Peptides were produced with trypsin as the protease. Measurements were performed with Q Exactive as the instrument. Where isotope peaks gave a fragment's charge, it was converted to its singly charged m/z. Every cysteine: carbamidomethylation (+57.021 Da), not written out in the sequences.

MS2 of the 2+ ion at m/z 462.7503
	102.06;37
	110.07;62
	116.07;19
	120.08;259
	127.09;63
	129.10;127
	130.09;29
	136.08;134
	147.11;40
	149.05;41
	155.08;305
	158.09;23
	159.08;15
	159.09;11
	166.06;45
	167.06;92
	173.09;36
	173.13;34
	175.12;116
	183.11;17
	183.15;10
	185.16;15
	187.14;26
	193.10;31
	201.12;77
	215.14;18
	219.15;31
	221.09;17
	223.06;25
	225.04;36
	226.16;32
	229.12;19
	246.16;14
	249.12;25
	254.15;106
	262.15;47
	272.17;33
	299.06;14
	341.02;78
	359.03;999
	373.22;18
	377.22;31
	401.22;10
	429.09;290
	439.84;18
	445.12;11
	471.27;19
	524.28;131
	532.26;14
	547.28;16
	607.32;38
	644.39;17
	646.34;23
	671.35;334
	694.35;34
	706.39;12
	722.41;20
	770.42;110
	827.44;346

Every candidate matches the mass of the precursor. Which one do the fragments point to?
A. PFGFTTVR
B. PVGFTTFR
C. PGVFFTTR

Candidate C. The number of matched b and y ions is 2 for A, 6 for B and 9 for C.

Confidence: confident, 99%
Peak annotations: immonium F at 120.08, a2 at 127.09, b2 at 155.08, y1-NH3 at 158.09, y1 at 175.12, a3 at 226.16, int(FT) at 249.12, b3 at 254.15, a4 at 373.22, y3 at 377.22, b4 at 401.22, y4 at 524.28, y5 at 671.35, y6 at 770.42, y7 at 827.44